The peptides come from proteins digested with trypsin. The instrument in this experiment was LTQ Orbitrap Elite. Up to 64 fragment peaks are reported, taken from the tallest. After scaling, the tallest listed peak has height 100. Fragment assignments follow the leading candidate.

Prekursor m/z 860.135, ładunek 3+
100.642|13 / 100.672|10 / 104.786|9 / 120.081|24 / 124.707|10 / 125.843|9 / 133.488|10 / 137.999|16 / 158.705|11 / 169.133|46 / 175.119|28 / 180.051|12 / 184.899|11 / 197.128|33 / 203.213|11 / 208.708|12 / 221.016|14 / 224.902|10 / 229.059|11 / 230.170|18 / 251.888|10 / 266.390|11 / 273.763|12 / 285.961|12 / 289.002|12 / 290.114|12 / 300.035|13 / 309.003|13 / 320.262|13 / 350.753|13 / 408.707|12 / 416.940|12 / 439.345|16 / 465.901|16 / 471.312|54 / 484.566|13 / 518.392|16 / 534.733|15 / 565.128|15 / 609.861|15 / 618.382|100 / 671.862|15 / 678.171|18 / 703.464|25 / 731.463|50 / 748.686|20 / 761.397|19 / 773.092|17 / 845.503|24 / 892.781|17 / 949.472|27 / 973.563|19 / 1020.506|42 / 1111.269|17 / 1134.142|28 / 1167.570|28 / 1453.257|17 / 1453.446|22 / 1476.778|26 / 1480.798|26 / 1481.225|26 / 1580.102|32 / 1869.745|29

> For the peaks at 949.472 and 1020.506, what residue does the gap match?
The match is alanine (A): gap 71.034, residue mass 71.037.

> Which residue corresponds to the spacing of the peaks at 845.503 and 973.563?
Measured gap 128.060 versus residue mass 128.059: a match to glutamine (Q).

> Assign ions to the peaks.
y1+ +R (175.119) | y6+ (761.397) | y8+ +TS (949.472) | y9+ +A (1020.506) | y10+ +F (1167.570) | y13+ +PVL (1476.778) | b3+ +(tmt)-AIG (471.312) | b4+ +F (618.382) | b5+ +I (731.463) | b6+ +N (845.503) | b7+ +Q (973.563) | a5+ (703.464) | F immonium (120.081) | cleaved tag (230.170)

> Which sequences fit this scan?
(tmt)-AIGFINQEPVLFATSVMENIR, probability 0.99

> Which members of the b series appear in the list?
b3, b4, b5, b6 and b7.